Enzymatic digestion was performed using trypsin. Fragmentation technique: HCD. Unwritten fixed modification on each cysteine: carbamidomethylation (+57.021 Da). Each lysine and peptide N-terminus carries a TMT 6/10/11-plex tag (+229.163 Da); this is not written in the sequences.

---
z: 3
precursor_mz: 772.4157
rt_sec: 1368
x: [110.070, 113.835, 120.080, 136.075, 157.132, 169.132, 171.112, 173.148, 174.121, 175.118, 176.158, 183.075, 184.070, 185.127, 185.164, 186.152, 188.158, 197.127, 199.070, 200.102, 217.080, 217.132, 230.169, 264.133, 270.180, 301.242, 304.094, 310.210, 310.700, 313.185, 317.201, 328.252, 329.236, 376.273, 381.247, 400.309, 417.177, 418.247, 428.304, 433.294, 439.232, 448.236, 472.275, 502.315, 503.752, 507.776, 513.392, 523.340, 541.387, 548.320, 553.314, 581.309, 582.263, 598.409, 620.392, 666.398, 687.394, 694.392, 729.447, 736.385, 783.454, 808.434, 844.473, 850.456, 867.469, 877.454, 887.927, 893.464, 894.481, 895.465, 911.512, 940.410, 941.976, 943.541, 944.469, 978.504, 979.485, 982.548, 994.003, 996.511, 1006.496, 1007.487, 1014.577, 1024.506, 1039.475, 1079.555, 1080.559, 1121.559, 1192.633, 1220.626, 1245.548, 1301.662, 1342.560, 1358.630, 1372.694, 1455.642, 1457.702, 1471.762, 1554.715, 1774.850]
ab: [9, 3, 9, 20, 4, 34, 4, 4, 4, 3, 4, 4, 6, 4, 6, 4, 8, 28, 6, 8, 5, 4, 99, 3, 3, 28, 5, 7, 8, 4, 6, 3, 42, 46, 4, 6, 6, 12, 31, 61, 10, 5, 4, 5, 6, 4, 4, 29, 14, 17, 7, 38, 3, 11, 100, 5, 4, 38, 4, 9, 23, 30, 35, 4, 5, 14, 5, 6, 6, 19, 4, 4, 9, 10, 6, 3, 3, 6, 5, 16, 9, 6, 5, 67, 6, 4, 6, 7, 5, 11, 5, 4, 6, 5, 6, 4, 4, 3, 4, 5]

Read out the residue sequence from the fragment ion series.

Precursor neutral mass is 2314.225 Da (m/z 772.4157, charge state 3+).

y series, C-terminal end first, starting from the mass of water plus a proton (19.018):
y1 376.273: +357.255 = K(+229.16)
y2 433.294: +57.021 = G
y3 548.320: +115.026 = possibly D
y? 1301.662: +753.342 = a stretch that the mass alone does not identify
y? 1372.694: +71.032 = A
y? 1471.762: +99.068 = V
y? 1774.850: +303.088 = a stretch that the mass alone does not identify
What is left from the last y ion to MH+: 540.38 = a stretch that the mass alone does not identify

b series, read from the N-terminus, starting from a proton (1.007):
b1 329.236: +328.229 = V with the terminal +229.16
b2 428.304: +99.068 = V
b3 541.387: +113.083 = L/I
b4 598.409: +57.022 = G
b5 729.447: +131.038 = M
b6 844.473: +115.026 = D
b7 943.541: +99.068 = V
b8 1014.577: +71.036 = A

The steps fix VVLGMDVA{753.342}{115.026}GK, where a mass stands for residues that they leave open. Read L as L or I.

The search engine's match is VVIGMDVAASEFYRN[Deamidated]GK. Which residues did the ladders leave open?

The gap of 753.342 is ASEFYR, calculated 753.345.
The gap of 115.026 is N[Deamidated], calculated 115.027.
Total: 2314.240 Da calculated, 2314.225 Da from the precursor.

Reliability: very high, 99%
Annotated peaks:
y1 +K: 376.273
y2 +G: 433.294
y3 +N[Deamidated]: 548.320
y6++ +FYR: 507.776
y9 +ASE: 1301.662
y10 +A: 1372.694
y11 +V: 1471.762
y11++: 736.385
y14 +GMD: 1774.850
y14++: 887.927
y15++ +I: 944.469
y16++ +V: 994.003
b1 +V: 329.236
b2 +V: 428.304
b3 +I: 541.387
b4 +G: 598.409
b5 +M: 729.447
b6 +D: 844.473
b7 +V: 943.541
b8 +A: 1014.577
b15++: 941.976
y4-NH3: 687.394
y5-NH3: 850.456
a1: 301.242
a2: 400.309
a3: 513.392
VIG internal: 270.180
GMD internal: 304.094
IGMD internal: 417.177
FYRN[Deamidated] internal: 582.263
F immonium: 120.080
Y immonium: 136.075
cleaved tag: 230.169